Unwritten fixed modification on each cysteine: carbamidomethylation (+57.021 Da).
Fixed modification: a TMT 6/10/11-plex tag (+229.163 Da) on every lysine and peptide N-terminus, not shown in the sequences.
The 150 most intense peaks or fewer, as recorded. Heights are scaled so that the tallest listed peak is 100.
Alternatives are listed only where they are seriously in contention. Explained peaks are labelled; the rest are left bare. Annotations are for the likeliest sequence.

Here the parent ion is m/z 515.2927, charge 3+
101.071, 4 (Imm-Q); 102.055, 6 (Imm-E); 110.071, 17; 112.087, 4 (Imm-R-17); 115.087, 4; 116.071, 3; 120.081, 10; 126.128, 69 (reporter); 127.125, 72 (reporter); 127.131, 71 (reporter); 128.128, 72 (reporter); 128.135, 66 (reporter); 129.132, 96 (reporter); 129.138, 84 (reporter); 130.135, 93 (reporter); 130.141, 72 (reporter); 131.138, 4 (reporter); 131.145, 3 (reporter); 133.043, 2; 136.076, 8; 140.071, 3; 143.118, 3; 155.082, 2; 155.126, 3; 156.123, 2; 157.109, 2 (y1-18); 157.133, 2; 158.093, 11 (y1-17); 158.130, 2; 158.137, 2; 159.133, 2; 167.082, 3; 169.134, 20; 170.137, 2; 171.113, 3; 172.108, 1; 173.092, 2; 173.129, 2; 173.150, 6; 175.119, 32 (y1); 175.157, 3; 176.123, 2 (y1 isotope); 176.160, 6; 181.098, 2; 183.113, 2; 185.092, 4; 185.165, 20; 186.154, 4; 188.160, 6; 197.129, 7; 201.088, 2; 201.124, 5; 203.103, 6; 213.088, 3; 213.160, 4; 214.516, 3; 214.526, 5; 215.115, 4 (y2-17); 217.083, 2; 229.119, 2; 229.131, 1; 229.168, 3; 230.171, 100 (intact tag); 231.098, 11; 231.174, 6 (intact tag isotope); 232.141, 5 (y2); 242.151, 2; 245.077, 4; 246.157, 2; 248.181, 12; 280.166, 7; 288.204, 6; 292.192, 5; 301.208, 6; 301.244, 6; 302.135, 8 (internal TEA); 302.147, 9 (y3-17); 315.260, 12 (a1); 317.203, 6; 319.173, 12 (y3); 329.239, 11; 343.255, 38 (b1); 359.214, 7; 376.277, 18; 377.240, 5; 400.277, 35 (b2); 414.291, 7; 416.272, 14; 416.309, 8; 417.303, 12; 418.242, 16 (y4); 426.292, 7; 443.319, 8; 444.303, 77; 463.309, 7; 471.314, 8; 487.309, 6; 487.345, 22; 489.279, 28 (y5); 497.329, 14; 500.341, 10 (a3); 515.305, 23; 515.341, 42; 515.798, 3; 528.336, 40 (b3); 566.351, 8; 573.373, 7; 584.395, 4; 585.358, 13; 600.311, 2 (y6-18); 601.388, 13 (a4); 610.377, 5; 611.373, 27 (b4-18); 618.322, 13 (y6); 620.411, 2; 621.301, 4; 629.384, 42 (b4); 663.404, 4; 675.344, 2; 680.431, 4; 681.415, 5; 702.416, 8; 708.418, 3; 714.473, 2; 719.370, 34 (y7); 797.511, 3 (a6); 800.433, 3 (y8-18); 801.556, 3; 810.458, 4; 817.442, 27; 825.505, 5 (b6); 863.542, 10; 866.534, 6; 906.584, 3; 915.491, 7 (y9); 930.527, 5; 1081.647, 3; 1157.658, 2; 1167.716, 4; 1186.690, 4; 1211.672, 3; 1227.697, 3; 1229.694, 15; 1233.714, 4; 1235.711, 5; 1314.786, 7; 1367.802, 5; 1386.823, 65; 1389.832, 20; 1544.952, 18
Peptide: LGQTPVTEAVSGR (very high, 99%)
Modifications: only the fixed ones; Monoisotopic mass: 1542.8569 Da; Precursor error: -0.4 ppm; Explained intensity: 59%; Cleavages seen: 11 of 12; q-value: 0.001; Neutral mass: 1542.856 Da; Order not fixed by the main ion series: P5-V6

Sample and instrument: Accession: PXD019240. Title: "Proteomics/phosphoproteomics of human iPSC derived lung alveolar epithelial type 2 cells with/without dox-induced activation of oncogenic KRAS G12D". The sample material stems from Homo sapiens. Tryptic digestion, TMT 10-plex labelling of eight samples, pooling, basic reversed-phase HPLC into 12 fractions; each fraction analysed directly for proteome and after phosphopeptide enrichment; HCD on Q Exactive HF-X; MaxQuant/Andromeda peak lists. The sample: strain: iPSC line with NKX2-1 GFP and SFTPC tdTomato reporters; material: iPSC-derived alveolar epithelial type 2 cells; genotype: doxycycline-inducible KRAS G12D in AAVS1; extract: whole proteome; tmt mix: doxycycline vs vehicle. Proteolysis: trypsin. The peptides were measured on Q Exactive HF-X. Fragments with a clear isotope pattern were recalculated as singly charged ions.